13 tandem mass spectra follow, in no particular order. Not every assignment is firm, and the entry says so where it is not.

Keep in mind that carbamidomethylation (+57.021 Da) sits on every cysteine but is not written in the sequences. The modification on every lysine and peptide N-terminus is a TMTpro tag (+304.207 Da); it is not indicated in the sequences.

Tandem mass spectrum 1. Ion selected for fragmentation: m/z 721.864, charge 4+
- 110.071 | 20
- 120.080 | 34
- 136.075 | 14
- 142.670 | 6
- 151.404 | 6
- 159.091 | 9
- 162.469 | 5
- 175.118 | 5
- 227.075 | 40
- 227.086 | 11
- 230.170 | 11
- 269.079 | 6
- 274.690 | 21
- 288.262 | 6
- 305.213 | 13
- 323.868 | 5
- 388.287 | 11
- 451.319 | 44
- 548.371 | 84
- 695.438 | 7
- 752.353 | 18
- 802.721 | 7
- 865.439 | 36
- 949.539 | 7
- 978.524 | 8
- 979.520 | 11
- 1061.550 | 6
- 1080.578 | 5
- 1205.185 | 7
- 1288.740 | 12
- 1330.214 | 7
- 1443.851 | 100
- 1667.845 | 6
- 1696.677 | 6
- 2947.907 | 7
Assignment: ACDTIITCQGGDYTTEVFPK - high, 90%
Modifications: only the fixed ones
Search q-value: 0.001
Fragment annotation: 120.080 -> Imm-F; 136.075 -> Imm-Y; 274.690 -> y2^2; 305.213 -> cleaved tag; 451.319 -> y1; 548.371 -> y2; 695.438 -> y3; 752.353 -> b4; 865.439 -> b5; 978.524 -> b6; 1061.550 -> b7-18

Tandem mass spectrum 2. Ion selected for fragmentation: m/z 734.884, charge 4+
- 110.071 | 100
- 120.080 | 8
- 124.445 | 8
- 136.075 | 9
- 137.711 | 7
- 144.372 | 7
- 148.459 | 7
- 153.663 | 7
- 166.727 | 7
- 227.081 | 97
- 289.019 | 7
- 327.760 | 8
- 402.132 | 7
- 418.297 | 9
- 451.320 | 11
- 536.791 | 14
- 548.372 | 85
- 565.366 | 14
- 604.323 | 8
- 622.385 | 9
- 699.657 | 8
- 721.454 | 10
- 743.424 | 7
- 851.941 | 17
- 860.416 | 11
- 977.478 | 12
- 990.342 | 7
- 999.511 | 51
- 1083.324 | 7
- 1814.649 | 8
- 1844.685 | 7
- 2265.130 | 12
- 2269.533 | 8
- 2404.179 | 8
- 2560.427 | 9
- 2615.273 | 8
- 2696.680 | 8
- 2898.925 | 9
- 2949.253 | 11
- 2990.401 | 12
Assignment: LFTEGM[+15.9949]HVPEGEAYAAVEHPK - high, 90%
Modifications: oxidation on M6
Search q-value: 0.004
Fragment annotation: 110.071 -> Imm-H; 120.080 -> Imm-F; 136.075 -> Imm-Y; 418.297 -> b1; 451.320 -> y1; 548.372 -> y2; 565.366 -> b2; 999.511 -> b6

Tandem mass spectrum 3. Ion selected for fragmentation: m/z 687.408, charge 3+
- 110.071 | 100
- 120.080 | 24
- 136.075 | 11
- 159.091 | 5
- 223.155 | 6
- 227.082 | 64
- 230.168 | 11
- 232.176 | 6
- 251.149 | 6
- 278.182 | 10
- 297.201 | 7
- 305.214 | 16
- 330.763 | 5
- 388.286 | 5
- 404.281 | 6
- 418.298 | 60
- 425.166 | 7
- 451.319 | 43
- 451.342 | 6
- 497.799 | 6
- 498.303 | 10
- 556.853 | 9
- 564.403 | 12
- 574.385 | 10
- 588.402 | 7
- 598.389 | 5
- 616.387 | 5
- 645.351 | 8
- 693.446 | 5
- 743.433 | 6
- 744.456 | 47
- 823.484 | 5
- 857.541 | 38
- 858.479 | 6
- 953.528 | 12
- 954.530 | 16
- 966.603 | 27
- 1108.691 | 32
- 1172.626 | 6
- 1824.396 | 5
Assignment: LPTQLHLMEELK - very high, 99%
Modifications: only the fixed ones
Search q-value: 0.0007
Fragment annotation: 110.071 -> Imm-H; 223.155 -> internal-LH-28; 251.149 -> internal-LH; 305.214 -> cleaved tag; 418.298 -> b1; 451.319 -> y1; 497.799 -> b6^2; 564.403 -> y2; 588.402 -> a3; 598.389 -> b3-18; 693.446 -> y3; 744.456 -> b4; 857.541 -> b5; 953.528 -> y5

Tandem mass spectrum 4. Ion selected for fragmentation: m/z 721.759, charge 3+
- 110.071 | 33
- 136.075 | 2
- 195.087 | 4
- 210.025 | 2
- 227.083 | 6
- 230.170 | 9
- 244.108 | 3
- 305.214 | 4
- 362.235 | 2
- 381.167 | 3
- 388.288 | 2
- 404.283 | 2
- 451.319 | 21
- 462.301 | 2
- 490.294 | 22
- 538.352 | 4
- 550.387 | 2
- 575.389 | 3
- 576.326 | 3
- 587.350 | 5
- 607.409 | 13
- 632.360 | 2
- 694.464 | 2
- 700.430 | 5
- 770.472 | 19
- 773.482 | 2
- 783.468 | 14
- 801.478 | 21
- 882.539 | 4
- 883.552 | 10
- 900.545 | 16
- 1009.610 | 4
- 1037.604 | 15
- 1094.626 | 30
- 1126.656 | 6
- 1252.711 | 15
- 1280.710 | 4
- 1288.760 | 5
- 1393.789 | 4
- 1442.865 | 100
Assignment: GQPLTVHGWIYGVK - very high, 99%
Modifications: only the fixed ones
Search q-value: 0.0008
Fragment annotation: 110.071 -> Imm-H; 136.075 -> Imm-Y; 195.087 -> internal-HG; 244.108 -> internal-GW; 305.214 -> cleaved tag; 362.235 -> b1; 381.167 -> internal-HGW; 451.319 -> y1; 462.301 -> a2; 490.294 -> b2; 550.387 -> y2; 587.350 -> b3; 607.409 -> y3; 632.360 -> y8^2; 700.430 -> b4; 770.472 -> y4; 773.482 -> a5; 783.468 -> b5-18; 801.478 -> b5; 882.539 -> b6-18; 883.552 -> y5; 900.545 -> b6; 1009.610 -> a7; 1037.604 -> b7; 1094.626 -> b8; 1126.656 -> y7; 1252.711 -> a9; 1280.710 -> b9; 1393.789 -> b10

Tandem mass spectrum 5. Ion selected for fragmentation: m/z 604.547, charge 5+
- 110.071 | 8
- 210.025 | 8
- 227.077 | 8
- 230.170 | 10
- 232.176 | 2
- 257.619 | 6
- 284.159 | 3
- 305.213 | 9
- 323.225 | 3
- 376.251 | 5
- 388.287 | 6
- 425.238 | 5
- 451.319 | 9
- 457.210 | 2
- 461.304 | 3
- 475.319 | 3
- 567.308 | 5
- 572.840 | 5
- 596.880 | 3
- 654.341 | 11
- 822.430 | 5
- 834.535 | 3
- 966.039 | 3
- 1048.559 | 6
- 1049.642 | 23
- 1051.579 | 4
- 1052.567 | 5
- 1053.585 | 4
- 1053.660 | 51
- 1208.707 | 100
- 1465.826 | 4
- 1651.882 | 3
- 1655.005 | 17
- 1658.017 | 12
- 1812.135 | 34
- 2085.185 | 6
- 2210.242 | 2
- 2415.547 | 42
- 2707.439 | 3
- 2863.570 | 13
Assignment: FDSPAIKGESQDKDHK - high, 90%
Modifications: only the fixed ones
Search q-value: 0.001
Fragment annotation: 110.071 -> Imm-H; 305.213 -> cleaved tag; 451.319 -> y1; 567.308 -> b2; 654.341 -> b3; 822.430 -> b5; 1465.826 -> y7; 1651.882 -> y9

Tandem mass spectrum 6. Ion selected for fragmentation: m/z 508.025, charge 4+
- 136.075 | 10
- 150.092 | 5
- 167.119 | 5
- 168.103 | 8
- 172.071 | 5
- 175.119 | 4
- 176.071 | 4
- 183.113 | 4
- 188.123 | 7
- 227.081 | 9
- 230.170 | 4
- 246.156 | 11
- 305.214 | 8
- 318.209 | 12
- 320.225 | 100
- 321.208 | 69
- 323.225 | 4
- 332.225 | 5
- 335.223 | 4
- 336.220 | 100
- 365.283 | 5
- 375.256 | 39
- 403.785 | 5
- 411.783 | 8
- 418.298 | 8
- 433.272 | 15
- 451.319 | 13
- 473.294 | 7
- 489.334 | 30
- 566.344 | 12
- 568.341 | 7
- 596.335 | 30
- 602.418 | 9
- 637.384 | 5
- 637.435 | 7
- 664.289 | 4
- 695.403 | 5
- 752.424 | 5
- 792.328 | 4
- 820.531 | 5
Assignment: GAYVGNVESGGPADK - very high, 99%
Modifications: only the fixed ones
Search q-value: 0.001
Fragment annotation: 136.075 -> Imm-Y; 305.214 -> cleaved tag; 433.272 -> b2; 451.319 -> y1; 566.344 -> y2; 568.341 -> a3; 596.335 -> b3; 637.384 -> y3; 695.403 -> b4; 752.424 -> b5

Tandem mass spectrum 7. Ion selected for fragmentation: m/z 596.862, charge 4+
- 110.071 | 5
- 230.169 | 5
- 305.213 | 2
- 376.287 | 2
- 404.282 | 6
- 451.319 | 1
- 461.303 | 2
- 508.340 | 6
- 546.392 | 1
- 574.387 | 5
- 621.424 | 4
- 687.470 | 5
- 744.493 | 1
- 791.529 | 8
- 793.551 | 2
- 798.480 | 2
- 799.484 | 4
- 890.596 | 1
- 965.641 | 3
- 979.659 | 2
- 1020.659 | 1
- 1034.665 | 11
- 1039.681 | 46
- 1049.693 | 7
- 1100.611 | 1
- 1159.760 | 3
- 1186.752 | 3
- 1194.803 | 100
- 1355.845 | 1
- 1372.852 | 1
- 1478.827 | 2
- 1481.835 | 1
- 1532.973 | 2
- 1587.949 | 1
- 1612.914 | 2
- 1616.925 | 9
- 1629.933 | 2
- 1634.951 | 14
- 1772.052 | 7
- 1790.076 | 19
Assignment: KLQAHVSVDPSLIGGVR - moderate, 75%; or something else - very low, 25%
Fragment annotation: 110.071 -> Imm-H; 305.213 -> cleaved tag; 798.480 -> y8; 1049.693 -> b4; 1186.752 -> b5; 1355.845 -> b7-17; 1372.852 -> b7; 1629.933 -> y16-18

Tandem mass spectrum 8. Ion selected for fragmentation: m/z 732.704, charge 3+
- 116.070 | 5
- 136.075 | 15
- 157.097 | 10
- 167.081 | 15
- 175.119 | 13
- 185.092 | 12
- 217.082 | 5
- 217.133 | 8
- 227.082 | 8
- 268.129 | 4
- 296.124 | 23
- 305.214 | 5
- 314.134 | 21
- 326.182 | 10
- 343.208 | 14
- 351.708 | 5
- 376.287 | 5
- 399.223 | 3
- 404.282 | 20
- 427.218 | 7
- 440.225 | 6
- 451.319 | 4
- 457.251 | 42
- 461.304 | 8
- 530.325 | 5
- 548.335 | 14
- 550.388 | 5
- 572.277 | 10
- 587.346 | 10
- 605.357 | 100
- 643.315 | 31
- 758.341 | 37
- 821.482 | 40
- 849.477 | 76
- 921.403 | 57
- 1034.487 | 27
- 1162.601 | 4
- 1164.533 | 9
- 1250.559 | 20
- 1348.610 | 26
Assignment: VGSGPFPSELYDADNPAR - very high, 99%
Modifications: only the fixed ones
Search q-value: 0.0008
Fragment annotation: 136.075 -> Imm-Y; 157.097 -> internal-PS-28; 167.081 -> internal-PS-18; 175.119 -> y1; 185.092 -> internal-PS; 217.082 -> internal-SE; 296.124 -> internal-PSE-18; 305.214 -> cleaved tag; 314.134 -> internal-PSE; 326.182 -> y3-17; 343.208 -> y3; 376.287 -> a1; 404.282 -> b1; 427.218 -> internal-PSEL; 440.225 -> y4-17; 457.251 -> y4; 461.304 -> b2; 530.325 -> b3-18; 548.335 -> b3; 572.277 -> y5; 587.346 -> b4-18; 605.357 -> b4; 643.315 -> y6; 758.341 -> y7; 821.482 -> a6; 849.477 -> b6; 921.403 -> y8; 1034.487 -> y9; 1162.601 -> b9; 1250.559 -> y11

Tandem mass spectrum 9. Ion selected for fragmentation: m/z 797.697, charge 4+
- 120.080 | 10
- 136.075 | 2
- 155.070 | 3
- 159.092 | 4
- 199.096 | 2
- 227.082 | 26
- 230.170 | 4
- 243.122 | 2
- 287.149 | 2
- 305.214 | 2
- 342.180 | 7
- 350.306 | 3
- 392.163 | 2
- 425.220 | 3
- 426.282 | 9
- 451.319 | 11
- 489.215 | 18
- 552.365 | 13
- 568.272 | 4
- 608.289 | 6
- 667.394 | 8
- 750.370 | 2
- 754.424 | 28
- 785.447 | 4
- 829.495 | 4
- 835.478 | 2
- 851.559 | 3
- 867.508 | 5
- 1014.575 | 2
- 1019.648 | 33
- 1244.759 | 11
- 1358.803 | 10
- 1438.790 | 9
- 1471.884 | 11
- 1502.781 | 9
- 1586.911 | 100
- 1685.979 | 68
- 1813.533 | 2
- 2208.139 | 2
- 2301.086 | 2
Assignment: NKPAPQNLDVPPYMFLSDTK - very high, 99%
Modifications: only the fixed ones
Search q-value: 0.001
Fragment annotation: 120.080 -> Imm-F; 136.075 -> Imm-Y; 305.214 -> cleaved tag; 392.163 -> internal-PYM; 426.282 -> b2^2; 451.319 -> y1; 489.215 -> internal-PPYM; 552.365 -> y2; 568.272 -> internal-PQNLD; 667.394 -> y3; 754.424 -> y4; 785.447 -> b9-17^2; 851.559 -> b2; 867.508 -> y5; 1014.575 -> y6; 1019.648 -> b4; 1244.759 -> b6; 1358.803 -> b7; 1471.884 -> b8; 1502.781 -> y10; 1586.911 -> b9; 1685.979 -> b10

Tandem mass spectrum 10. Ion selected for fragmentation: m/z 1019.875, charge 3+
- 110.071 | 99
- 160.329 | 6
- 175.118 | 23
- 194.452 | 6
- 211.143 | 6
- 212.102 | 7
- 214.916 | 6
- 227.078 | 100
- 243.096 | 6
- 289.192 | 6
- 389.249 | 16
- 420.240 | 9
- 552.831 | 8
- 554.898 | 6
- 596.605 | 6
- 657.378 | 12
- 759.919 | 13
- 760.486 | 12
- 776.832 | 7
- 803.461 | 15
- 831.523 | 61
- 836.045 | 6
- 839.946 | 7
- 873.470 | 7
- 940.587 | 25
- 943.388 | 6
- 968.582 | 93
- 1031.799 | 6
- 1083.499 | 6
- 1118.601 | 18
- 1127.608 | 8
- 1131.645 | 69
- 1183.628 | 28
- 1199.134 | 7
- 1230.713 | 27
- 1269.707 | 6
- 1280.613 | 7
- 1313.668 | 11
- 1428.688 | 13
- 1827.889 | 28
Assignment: LIGATAHYVTADLDEGPIIEQEIER - high, 90%
Modifications: only the fixed ones
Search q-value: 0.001
Fragment annotation: 110.071 -> Imm-H; 175.118 -> y1; 211.143 -> internal-PI; 657.378 -> b10-18^2; 760.486 -> b5; 831.523 -> b6; 873.470 -> b14^2; 940.587 -> a7; 968.582 -> b7; 1131.645 -> b8; 1183.628 -> y10; 1230.713 -> b9; 1827.889 -> y16

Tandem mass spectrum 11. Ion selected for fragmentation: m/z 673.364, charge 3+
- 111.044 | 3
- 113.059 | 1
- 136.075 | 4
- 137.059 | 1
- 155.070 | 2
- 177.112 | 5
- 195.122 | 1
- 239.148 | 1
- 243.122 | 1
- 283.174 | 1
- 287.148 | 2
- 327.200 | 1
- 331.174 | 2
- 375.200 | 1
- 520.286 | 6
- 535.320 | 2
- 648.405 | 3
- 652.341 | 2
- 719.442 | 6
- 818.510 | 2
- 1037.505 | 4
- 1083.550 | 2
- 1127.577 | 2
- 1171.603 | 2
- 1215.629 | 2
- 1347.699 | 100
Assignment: MVIAVYPGTFDPFTR - high, 90%
Modifications: only the fixed ones
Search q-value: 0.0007
Fragment annotation: 136.075 -> Imm-Y; 520.286 -> y4; 535.320 -> b2; 648.405 -> b3; 719.442 -> b4; 818.510 -> b5; 1037.505 -> y9

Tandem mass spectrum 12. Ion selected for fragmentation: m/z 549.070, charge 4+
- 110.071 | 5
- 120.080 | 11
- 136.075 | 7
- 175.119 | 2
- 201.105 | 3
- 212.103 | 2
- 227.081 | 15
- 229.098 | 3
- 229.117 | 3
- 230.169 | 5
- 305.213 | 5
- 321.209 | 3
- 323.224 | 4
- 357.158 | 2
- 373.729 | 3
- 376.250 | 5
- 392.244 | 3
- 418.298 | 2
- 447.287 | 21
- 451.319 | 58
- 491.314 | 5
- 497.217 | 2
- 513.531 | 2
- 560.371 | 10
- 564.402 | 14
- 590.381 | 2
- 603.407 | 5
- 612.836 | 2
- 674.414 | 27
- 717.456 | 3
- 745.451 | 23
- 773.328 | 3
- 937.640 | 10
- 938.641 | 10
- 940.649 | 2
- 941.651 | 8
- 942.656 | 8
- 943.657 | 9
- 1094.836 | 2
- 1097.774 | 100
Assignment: AAINAPMQGTAADLIK - high, 90%
Modifications: only the fixed ones
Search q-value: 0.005
Fragment annotation: 305.213 -> cleaved tag; 357.158 -> internal-PMQ; 376.250 -> b1; 447.287 -> b2; 451.319 -> y1; 560.371 -> b3; 564.402 -> y2; 674.414 -> b4; 717.456 -> a5; 745.451 -> b5

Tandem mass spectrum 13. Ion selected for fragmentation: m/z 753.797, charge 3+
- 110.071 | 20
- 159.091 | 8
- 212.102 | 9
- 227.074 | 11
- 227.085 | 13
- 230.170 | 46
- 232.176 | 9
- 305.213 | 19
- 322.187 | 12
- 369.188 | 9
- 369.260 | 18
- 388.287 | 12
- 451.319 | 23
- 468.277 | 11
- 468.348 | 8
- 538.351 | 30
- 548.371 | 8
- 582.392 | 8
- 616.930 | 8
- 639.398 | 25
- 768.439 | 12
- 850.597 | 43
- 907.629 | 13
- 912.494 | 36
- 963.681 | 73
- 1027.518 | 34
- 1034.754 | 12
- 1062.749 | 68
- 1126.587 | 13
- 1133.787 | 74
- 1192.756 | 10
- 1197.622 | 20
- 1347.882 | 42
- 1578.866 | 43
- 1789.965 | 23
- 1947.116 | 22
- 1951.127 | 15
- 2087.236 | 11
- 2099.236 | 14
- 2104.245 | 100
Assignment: KILVAVDGSETSK - very high, 99%
Modifications: only the fixed ones
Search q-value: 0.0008
Fragment annotation: 305.213 -> cleaved tag; 369.260 -> b1^2; 451.319 -> y1; 538.351 -> y2; 616.930 -> b6^2; 639.398 -> y3; 768.439 -> y4; 850.597 -> b2; 912.494 -> y6; 963.681 -> b3; 1027.518 -> y7; 1034.754 -> a4; 1062.749 -> b4; 1126.587 -> y8; 1133.787 -> b5; 1197.622 -> y9; 1347.882 -> b7

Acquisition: enzyme=trypsin. The spectra were recorded on Orbitrap Exploris 480. Fragment m/z values are singly charged equivalents where a charge could be assigned, and as recorded otherwise.